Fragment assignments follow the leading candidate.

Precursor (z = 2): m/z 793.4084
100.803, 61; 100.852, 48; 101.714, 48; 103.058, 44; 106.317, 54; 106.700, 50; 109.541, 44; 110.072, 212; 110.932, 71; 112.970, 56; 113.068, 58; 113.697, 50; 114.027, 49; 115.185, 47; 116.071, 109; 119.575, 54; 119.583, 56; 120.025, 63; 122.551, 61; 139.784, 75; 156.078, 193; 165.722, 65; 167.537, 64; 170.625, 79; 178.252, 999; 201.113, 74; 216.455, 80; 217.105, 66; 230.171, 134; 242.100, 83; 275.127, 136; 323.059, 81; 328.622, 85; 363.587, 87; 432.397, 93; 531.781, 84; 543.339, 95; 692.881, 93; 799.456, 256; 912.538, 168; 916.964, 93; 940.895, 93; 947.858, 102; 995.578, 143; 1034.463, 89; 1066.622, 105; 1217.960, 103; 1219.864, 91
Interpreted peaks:
799.456 b6
110.072 imm(H)
156.078 y1
912.538 b7
995.578 b8-CH4SO
275.127 y2-H2O
230.171 tag ion
543.339 b3
Assignment: [TMT6plex]-LAEAGQIM[Oxidation]AYHH - possible
Observed mass: 1584.802 Da

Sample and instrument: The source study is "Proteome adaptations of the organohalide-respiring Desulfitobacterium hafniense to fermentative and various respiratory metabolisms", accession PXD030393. Sample species: Desulfitobacterium hafniense DCB-2. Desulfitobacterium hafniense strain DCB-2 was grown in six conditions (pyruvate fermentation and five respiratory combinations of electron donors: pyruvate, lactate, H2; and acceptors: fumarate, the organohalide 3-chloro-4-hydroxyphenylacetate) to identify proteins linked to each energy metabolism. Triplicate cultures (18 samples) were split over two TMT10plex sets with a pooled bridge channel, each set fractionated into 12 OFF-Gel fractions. Protein cleavage by trypsin. The mass spectrometer used was Orbitrap Fusion Lumos, with HCD as the fragmentation method.